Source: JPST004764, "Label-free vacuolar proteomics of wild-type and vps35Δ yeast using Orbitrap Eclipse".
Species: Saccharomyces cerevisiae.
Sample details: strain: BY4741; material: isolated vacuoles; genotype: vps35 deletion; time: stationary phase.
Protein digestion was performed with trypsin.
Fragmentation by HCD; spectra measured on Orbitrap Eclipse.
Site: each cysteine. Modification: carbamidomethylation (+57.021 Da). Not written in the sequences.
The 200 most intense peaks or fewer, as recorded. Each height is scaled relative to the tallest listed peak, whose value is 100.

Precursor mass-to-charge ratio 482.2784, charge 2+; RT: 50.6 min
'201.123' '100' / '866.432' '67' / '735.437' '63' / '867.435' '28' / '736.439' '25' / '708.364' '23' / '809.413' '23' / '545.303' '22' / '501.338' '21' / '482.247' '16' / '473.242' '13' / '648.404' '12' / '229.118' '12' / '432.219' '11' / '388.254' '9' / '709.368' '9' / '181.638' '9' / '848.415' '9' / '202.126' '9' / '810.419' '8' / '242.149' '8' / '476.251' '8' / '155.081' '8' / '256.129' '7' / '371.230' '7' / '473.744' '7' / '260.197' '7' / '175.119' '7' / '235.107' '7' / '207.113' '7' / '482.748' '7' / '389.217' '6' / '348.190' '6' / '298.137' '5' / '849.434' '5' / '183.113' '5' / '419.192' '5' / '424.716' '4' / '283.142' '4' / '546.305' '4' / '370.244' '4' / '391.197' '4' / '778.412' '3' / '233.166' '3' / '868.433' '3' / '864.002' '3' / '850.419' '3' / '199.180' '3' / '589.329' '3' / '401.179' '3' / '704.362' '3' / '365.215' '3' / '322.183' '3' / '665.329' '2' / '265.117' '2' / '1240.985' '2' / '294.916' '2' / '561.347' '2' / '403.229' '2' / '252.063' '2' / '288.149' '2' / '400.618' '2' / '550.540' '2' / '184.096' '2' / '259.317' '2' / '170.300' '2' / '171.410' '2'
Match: DLSFIQLK
Assignment confidence: 0.99
Monoisotopic mass: 962.5437 Da; Mass error: -1.5 ppm; Organism: Saccharomyces cerevisiae
Assignments:
201.123 a2
202.126 a2 isotope
207.113 internal SF-CO
229.118 b2
235.107 internal SF
242.149 internal IQ
260.197 y2
298.137 b3-H2O
348.190 internal LSF
370.244 y3-H2O
371.230 y3-NH3
388.254 y3
389.217 internal FIQ
476.251 internal SFIQ
501.338 y4
648.404 y5
704.362 b6
735.437 y6
736.439 y6 isotope